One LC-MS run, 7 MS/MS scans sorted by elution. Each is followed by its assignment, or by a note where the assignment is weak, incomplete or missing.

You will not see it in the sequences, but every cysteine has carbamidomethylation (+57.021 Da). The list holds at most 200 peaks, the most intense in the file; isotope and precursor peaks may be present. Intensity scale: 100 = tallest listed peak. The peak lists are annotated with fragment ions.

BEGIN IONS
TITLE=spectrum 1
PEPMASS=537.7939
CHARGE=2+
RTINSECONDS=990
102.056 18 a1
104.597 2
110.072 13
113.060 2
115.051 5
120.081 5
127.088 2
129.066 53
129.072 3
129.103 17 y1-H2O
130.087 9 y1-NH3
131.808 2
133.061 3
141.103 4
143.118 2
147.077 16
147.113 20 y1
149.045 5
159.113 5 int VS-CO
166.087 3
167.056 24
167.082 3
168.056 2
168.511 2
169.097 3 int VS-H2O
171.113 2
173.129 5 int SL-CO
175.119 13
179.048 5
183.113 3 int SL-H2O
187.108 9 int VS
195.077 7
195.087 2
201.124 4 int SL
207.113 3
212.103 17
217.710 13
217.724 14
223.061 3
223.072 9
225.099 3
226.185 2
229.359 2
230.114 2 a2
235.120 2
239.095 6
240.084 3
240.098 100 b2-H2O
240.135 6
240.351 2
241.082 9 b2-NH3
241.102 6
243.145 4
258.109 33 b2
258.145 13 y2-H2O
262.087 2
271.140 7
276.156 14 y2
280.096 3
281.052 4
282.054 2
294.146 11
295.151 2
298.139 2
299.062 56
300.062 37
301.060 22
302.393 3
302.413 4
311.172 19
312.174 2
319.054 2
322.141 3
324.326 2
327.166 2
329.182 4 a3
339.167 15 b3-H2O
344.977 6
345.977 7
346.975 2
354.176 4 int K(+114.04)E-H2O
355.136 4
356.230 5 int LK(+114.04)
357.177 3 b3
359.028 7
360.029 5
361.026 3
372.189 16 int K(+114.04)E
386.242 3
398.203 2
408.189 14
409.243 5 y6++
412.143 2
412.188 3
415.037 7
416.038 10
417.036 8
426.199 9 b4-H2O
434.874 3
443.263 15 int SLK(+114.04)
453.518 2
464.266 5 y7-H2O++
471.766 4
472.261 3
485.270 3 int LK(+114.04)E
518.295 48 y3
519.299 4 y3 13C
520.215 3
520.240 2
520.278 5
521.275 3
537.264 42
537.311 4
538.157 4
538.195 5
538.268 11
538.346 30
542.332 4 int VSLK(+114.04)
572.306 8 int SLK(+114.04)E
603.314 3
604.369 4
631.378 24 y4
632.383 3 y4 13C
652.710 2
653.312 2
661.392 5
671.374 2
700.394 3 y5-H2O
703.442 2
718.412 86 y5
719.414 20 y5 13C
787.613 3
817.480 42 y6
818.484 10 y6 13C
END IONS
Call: EQVSLK(+114.04)EK
Confidence in the match: 95%
Modified residues: a diglycine remnant of ubiquitin on K6; Mass error: +1.4 ppm; Species: Homo sapiens; Stretches of unproven order: E1-Q2

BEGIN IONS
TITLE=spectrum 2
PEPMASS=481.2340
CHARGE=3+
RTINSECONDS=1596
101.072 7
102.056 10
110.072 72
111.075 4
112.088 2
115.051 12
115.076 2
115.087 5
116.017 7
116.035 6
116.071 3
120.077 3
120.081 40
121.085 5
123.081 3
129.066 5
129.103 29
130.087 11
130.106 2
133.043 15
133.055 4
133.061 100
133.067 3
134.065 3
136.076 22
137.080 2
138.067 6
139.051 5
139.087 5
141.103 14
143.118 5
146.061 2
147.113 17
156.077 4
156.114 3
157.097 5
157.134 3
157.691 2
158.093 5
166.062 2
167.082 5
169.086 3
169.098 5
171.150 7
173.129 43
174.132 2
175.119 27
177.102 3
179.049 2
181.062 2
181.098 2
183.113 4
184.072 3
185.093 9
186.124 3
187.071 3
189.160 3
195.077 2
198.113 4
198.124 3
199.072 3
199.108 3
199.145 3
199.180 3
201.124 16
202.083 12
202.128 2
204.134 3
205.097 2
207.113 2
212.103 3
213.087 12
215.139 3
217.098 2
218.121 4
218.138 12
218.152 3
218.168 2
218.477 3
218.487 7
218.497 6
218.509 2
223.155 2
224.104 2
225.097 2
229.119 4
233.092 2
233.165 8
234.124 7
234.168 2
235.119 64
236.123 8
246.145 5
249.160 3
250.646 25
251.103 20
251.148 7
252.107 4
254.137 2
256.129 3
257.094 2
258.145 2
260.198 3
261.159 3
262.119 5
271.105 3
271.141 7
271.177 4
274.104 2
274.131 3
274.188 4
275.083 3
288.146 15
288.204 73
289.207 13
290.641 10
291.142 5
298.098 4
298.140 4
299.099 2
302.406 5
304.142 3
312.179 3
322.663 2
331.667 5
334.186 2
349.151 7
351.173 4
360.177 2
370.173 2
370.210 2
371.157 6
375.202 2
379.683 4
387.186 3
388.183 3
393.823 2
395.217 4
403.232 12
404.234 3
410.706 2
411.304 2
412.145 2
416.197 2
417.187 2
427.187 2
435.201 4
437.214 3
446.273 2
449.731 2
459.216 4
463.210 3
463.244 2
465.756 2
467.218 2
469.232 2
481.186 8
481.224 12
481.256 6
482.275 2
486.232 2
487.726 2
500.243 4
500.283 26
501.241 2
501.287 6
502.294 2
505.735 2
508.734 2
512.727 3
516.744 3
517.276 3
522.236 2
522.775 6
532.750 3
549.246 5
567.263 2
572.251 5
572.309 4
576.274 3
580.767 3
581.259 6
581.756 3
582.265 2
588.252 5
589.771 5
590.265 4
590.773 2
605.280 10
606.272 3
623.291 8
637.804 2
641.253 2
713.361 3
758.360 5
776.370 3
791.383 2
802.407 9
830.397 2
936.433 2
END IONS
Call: no confident match

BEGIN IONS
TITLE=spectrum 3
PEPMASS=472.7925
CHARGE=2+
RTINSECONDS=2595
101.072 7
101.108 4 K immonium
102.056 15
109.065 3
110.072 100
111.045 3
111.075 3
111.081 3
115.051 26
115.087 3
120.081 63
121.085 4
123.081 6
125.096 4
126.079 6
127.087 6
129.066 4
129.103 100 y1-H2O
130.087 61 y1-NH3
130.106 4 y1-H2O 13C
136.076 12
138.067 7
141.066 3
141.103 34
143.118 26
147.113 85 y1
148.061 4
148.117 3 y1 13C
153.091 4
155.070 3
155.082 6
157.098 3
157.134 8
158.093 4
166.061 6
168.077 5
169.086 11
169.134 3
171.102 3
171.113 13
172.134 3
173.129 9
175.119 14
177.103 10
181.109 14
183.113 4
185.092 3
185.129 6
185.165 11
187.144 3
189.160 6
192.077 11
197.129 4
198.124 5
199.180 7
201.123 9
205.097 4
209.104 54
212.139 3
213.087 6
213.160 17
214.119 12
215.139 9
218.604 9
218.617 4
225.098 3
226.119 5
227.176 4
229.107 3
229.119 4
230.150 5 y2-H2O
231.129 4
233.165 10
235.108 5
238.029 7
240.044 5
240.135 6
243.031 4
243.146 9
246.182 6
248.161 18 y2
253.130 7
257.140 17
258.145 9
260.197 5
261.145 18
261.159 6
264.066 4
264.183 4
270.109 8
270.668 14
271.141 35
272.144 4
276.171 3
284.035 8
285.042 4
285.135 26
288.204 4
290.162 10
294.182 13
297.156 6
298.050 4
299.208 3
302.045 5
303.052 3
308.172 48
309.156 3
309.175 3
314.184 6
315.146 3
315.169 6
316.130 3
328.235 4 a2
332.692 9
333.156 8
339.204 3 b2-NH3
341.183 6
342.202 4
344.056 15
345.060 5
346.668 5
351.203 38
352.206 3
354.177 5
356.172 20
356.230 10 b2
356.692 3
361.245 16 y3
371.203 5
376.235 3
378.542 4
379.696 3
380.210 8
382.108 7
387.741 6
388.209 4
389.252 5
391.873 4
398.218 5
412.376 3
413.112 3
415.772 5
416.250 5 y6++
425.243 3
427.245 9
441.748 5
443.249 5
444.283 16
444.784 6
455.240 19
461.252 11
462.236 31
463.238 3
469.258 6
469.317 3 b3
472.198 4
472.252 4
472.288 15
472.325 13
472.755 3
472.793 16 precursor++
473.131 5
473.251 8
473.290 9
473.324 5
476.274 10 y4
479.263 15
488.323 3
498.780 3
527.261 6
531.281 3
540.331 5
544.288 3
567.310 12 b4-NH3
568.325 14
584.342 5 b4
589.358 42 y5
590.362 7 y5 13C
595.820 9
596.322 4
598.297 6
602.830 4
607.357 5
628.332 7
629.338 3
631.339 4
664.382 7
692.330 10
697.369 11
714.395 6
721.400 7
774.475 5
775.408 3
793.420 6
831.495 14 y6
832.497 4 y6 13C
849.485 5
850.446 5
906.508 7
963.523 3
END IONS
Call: LK(+114.04)LDLTK
Confidence in the match: 95%
Modified residues: a diglycine remnant of ubiquitin on K2; Mass error: +0.2 ppm; Species: Homo sapiens; Stretches of unproven order: none

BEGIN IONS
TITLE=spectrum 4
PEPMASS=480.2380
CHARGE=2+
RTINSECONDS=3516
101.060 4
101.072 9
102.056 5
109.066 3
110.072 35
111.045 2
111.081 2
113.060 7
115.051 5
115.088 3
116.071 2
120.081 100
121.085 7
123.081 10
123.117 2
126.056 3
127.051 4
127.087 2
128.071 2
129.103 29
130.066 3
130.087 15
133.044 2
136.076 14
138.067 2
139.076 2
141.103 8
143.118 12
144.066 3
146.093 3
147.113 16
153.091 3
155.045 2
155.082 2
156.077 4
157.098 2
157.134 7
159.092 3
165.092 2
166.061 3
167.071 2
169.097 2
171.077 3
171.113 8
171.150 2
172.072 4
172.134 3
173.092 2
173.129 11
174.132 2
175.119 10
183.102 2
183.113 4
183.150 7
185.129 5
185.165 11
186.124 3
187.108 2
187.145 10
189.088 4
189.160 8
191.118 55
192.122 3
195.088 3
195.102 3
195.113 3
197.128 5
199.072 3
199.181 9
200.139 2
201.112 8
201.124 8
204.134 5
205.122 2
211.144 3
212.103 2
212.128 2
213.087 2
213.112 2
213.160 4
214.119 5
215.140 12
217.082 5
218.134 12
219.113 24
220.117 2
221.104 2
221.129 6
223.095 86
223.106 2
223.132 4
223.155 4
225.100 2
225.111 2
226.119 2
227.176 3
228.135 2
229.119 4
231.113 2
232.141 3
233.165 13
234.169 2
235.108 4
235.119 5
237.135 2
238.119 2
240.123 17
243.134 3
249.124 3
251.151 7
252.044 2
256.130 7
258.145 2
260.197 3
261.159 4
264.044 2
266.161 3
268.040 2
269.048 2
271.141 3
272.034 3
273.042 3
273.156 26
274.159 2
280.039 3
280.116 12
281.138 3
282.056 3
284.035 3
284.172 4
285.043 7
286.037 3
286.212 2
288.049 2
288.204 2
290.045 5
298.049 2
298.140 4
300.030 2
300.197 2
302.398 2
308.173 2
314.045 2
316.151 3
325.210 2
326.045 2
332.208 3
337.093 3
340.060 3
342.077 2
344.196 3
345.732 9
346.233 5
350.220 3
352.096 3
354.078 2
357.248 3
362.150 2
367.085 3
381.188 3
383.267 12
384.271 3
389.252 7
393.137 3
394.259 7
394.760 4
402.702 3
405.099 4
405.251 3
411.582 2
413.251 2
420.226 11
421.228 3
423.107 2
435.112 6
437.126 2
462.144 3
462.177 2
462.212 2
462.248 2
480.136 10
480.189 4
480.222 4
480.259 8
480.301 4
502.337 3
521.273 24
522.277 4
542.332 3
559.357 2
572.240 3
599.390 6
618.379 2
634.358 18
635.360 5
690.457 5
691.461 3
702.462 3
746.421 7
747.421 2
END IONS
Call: no reliable match

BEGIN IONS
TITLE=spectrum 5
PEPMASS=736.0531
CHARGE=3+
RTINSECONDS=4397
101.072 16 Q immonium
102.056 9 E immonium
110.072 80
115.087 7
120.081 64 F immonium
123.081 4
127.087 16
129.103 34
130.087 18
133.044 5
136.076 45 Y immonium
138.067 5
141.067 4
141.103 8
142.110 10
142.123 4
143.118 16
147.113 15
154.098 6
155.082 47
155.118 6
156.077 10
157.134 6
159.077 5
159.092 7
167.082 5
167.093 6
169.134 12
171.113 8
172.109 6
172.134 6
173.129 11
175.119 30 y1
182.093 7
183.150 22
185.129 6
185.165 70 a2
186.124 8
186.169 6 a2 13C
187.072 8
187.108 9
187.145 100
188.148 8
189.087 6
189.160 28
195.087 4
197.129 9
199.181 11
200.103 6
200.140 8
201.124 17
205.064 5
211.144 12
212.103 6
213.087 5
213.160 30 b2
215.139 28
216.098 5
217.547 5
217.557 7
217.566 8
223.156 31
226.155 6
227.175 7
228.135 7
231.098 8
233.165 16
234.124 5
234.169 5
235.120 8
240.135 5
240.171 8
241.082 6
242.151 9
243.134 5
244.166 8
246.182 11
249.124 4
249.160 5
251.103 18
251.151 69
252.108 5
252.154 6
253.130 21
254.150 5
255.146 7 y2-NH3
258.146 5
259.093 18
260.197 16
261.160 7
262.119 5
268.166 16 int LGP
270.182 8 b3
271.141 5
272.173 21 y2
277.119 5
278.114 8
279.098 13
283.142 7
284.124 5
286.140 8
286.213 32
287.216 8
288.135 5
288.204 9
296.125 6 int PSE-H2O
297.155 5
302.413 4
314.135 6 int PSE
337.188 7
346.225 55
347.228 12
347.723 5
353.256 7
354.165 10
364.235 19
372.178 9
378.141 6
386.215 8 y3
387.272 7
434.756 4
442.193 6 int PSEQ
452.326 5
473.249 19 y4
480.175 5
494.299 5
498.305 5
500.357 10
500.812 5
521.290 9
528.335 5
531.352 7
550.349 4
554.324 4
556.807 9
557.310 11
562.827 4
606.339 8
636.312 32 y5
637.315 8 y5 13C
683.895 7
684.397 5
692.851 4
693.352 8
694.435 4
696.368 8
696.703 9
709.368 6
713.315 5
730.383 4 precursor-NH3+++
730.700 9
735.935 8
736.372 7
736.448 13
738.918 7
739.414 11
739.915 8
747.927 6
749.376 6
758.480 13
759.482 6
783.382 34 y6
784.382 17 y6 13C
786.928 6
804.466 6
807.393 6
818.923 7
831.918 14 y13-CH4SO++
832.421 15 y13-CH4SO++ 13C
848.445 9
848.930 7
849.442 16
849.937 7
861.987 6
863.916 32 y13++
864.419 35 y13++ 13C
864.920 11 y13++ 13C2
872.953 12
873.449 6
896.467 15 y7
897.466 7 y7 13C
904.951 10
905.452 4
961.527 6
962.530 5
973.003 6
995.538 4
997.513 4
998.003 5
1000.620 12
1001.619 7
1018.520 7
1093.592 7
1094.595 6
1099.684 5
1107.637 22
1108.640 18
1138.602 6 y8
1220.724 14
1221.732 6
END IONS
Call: VLGPLPSEQM(+15.99)K(+114.04)LFYSNPR
Confidence in the match: 98%
Modified residues: oxidation on M10 and a diglycine remnant of ubiquitin on K11; Mass error: +5.5 ppm; Species: Homo sapiens; Stretches of unproven order: V1-L2, P4-L5, P6-M10

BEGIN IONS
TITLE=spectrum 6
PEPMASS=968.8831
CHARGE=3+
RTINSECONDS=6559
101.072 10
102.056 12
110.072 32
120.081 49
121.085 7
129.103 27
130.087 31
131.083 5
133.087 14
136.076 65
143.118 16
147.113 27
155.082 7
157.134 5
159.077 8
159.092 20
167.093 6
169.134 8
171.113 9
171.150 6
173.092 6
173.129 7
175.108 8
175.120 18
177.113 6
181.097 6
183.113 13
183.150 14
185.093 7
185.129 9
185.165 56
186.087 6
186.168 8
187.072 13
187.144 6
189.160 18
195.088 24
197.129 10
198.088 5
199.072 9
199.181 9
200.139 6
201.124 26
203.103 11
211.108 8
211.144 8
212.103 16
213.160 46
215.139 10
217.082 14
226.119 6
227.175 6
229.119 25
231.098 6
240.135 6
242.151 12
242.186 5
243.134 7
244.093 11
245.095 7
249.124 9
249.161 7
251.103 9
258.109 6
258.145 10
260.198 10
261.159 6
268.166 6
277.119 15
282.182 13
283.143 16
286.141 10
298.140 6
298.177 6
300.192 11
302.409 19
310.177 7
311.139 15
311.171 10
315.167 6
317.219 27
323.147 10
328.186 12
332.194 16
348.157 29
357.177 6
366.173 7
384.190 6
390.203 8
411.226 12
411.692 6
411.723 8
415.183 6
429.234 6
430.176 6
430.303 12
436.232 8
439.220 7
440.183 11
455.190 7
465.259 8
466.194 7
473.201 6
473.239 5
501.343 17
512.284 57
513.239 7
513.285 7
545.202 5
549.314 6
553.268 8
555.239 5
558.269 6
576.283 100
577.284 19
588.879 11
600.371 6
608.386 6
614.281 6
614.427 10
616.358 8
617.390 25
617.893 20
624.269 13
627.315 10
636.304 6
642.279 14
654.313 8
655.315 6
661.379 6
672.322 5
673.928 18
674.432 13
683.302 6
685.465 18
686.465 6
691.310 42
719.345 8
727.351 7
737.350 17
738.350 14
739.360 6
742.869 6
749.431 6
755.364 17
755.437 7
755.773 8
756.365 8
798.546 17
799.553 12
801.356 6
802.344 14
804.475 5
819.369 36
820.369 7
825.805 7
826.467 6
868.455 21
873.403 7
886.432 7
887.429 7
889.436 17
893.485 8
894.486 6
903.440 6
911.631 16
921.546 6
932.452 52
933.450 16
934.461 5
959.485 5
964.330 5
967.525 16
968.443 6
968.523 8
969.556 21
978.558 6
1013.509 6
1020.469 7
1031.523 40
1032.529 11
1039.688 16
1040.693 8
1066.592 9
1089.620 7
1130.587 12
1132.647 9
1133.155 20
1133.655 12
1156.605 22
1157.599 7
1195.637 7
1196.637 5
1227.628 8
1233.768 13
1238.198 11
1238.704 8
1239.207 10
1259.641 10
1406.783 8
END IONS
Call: unidentified

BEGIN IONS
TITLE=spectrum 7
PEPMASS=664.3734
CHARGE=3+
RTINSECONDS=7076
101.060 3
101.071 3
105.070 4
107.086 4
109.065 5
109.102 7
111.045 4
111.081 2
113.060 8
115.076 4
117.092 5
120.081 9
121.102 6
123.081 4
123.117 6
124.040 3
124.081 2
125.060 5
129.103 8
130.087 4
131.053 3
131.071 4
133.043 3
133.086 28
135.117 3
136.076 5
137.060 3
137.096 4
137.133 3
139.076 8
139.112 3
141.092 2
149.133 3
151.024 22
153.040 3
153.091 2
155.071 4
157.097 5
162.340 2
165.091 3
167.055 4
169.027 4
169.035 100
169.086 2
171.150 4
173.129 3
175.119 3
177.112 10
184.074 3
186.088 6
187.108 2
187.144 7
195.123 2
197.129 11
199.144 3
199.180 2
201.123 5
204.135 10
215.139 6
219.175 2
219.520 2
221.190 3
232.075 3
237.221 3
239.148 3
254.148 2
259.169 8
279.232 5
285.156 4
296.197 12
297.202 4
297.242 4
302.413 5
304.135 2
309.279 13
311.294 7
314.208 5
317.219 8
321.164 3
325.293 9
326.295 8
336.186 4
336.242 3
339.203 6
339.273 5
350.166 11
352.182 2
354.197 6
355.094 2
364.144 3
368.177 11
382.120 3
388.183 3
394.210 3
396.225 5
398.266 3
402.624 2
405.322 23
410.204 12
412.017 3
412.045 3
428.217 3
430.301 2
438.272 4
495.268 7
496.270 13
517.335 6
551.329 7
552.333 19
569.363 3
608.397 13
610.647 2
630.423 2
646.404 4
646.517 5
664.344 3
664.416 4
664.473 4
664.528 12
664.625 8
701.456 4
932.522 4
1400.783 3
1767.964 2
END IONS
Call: no peptide assigned

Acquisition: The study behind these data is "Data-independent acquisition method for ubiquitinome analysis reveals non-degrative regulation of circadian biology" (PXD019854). The sample was taken from Homo sapiens. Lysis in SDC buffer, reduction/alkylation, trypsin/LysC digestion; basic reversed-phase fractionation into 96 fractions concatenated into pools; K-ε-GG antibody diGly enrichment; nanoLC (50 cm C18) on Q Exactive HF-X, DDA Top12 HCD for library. Sample conditions: strain: U2OS; material: cells; treatment: MG132 (proteasome inhibitor); dose: 10 µM; time: 4 h; medium: DMEM with 10% fetal bovine serum; extract: diGly (K-ε-GG) antibody enrichment; fraction: pool P1. The protease used was trypsin. Dissociation method: HCD.